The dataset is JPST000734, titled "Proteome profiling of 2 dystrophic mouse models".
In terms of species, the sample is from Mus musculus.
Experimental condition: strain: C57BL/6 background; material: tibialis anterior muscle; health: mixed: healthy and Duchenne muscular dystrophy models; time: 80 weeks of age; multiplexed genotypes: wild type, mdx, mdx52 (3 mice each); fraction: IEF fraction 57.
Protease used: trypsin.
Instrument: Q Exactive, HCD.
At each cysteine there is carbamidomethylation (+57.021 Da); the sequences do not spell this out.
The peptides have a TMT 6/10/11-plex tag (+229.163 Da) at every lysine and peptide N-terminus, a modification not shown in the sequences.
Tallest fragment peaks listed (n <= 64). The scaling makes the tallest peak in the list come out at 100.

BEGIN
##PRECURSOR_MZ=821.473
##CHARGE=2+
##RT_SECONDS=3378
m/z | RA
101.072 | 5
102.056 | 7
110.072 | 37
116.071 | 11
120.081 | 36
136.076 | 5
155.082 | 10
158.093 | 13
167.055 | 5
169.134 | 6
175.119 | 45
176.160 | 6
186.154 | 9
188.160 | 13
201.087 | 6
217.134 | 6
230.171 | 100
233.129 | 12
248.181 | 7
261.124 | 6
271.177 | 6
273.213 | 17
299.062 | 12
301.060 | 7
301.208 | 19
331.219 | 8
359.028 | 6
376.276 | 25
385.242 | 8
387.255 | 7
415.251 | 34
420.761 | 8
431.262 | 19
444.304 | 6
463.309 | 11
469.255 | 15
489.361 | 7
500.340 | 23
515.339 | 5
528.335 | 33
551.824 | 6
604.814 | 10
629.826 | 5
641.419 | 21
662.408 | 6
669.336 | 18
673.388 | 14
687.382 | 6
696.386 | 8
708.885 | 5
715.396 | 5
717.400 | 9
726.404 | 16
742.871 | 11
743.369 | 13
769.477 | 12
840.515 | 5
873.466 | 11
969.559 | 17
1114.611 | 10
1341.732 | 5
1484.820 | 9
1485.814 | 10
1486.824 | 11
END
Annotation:
* 175.119 = y1
* 431.262 = y3
* 673.388 = y5
* 873.466 = y7
* 1114.611 = y9
* 1341.732 = y11
* 301.208 = b1
* 415.251 = b2
* 528.335 = b3
* 641.419 = b4
* 769.477 = b5
* 840.515 = b6
* 969.559 = b7
* 158.093 = y1-NH3
* 271.177 = y2-NH3
* 273.213 = a1
* 387.255 = a2
* 500.340 = a3
* 101.072 = Q immonium
* 102.056 = E immonium
* 230.171 = intact tag
Peptide: ANLLQAEVE(me)E(me)LR
Estimated confidence: good
Mods: methylation on E9 and methylation on E10; Formula: C69[13C]4H125N18[15N]O23; Monoisotopic mass: 1640.9300 Da; Share of listed intensity explained: 49%; Protein match: Myosin-3 (Myh3, P13541); Position in protein: 1679-1690; Measured neutral mass: 1640.931 Da; Residues the ladder does not order: V8-E9, E10-L11